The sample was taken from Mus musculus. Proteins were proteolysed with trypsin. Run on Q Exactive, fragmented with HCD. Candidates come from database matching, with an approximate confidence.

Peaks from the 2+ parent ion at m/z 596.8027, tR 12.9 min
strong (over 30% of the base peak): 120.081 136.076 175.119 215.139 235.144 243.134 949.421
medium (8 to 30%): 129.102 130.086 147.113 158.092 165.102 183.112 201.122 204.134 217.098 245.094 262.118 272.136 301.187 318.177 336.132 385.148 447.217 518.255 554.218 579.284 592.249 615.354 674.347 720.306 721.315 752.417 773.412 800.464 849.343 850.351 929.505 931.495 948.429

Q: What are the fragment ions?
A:
- y1 +K, 147.113
- y2 +G, 204.134
- y3 +N, 318.177
- y4 +E, 447.217
- y5 +A, 518.255
- y6 +K[+27.9949], 674.347
- y7 +V, 773.412
- y9 +GT, 931.495
- b2 +FN, 262.118
- y1-H2O, 129.102
- y1-NH3, 130.086
- b2-NH3, 245.094
- F immonium, 120.081

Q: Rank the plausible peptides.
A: FNGTVK[+27.9949]AENGK
Chance of being right: 90%

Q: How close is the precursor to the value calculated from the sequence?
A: The computed m/z is 596.8015; the error is therefore +2.0 ppm.

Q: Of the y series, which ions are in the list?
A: y1, y2, y3, y4, y5, y6, y7 and y9.